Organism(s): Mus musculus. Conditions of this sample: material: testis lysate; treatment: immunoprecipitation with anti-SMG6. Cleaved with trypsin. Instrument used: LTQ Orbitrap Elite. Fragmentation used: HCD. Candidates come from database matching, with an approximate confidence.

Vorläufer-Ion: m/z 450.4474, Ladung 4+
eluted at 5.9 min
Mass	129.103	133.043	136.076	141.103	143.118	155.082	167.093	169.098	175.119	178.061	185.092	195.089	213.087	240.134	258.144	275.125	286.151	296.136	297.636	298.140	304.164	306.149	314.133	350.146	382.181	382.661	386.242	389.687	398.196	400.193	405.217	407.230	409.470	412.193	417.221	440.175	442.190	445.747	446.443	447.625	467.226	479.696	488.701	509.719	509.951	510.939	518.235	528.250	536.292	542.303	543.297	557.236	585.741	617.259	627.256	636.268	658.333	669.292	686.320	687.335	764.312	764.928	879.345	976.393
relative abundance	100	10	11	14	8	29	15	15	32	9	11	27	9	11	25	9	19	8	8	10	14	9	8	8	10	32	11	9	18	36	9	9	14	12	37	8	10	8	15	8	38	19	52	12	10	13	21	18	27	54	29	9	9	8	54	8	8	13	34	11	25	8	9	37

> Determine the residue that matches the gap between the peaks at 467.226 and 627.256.
The gap comes to 160.030. The residue that fits is cysteine (C) with carbamidomethylation, residue mass 160.031.

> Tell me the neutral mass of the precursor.
The calculation (m/z − 1.00728) × 4 returns 1797.760 Da.

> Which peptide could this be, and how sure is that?
RENQTGHPDHC[Carbamidomethyl]YER
Confidence: 0.99

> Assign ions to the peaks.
{"immonium C(cam)": 133.043, "immonium Y": 136.076, "int(GH-CO)": 167.093, "y1": 175.119, "int(PD-CO)": 185.092, "int(GH)": 195.089, "int(PD)": 213.087, "b2": 286.151, "int(TGH)": 296.136, "y2": 304.164, "b5-H2O^2+": 306.149, "y4^2+": 314.133, "int(HPD)": 350.146, "b3-H2O": 382.181, "y5^2+": 382.661, "b3": 400.193, "b7^2+": 412.193, "y6^2+": 440.175, "y3": 467.226, "y7-H2O^2+": 479.696, "y7^2+": 488.701, "b9-NH3^2+": 509.719, "b9^2+": 518.235, "b4": 528.250, "y8^2+": 557.236, "y9^2+": 585.741, "y4": 627.256, "y10^2+": 636.268, "b6-NH3": 669.292, "b6": 686.320, "y5": 764.312, "y6": 879.345, "y7": 976.393}

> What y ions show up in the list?
y1, y2, y3, y4, y5, y6, y7, y8, y9 and y10.

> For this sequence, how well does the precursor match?
Calculated m/z: 450.4473; error: +0.2 ppm.

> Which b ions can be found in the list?
b2, b3, b4, b6, b7 and b9.